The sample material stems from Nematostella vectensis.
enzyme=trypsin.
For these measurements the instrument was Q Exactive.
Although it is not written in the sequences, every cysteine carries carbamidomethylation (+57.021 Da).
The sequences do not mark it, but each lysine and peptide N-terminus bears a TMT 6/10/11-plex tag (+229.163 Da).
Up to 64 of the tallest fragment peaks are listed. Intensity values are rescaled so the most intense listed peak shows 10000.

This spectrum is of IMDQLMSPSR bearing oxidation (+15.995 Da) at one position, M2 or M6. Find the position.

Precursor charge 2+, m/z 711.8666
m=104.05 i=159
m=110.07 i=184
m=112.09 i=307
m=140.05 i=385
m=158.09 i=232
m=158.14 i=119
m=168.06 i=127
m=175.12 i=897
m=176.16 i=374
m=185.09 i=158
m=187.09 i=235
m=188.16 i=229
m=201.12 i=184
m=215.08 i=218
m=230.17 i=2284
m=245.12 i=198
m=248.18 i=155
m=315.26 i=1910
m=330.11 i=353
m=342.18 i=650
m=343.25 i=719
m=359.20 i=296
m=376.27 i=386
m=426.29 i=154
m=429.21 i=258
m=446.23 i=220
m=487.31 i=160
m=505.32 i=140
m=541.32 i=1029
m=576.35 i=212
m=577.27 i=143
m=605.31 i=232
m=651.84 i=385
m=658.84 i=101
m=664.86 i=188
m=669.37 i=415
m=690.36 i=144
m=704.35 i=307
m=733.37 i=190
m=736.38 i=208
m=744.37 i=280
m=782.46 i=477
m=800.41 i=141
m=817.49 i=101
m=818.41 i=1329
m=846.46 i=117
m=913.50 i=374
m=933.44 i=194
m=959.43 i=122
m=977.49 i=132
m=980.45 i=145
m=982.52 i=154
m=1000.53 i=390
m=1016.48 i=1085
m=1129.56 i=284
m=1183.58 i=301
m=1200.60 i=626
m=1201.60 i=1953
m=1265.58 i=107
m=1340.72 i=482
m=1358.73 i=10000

Assigned site M2: IM(ox)DQLMSPSR. Evidence: b3 at 605.31, y7 at 818.41 and y8 at 933.44. Fits M2. Does not fit M6.

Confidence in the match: secure
Labelled peaks:
175.12,y1
359.20,y3
446.23,y4
577.27,y5
690.36,y6
818.41,y7
933.44,y8
343.25,b1
605.31,b3
733.37,b4
846.46,b5
977.49,b6
158.09,y1-NH3
245.12,y2-NH3
342.18,y3-NH3
429.21,y4-NH3
800.41,y7-H2O
1016.48,y9-CH4SO
426.29,b2-CH4SO
541.32,b3-CH4SO
669.37,b4-CH4SO
782.46,b5-CH4SO
913.50,b6-CH4SO
1000.53,b7-CH4SO
315.26,a1
104.05,immonium M
112.09,immonium R-NH3
230.17,whole tag